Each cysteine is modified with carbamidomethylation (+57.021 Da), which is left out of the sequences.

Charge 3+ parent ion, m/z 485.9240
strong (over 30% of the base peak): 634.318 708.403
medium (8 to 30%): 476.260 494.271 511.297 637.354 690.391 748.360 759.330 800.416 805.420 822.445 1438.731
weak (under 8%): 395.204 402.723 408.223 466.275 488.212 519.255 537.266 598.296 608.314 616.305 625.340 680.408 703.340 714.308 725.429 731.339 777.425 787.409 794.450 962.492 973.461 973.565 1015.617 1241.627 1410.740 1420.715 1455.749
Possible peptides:
#1 GVHTVK[hydroxyisobutyryl]NPENFK, probability 90%
Modifications: hydroxyisobutyrylation on K6
Chemical formula: C65H102N18O20
Calculated mass: 1454.7518 Da
Precursor error: -1.1 ppm
Share of listed intensity explained: 71%
Backbone bonds with an ion: 6 of 11
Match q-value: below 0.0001
Protein: Lysosome-associated membrane glycoprotein 2 (Lamp2, P17047)
Residues: 129-140
Taxon: Mus musculus
Observed mass: 1454.750 Da
Residues the ladder does not order: G1-T4, N10-K12
Annotation:
395.20	b4
402.72	b7-18^2
408.22	y3
466.28	a5
476.26	b5-18
488.21	internal PENF
494.27	b5
519.26	y4-18
537.27	y4
616.31	y5-18
634.32	y5
680.41	a6
690.39	b6-18
708.40	b6
731.34	y6-17
748.36	y6
794.45	a7
805.42	b7-17
822.45	b7
962.49	y7
1455.75	prec

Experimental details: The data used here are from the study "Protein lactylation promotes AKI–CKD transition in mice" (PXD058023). Taxonomy: Mus musculus. Sample conditions: material: kidney. Proteolysis: trypsin. Spectrometer: timsTOF Pro. Fragments with a clear isotope pattern were recalculated as singly charged ions.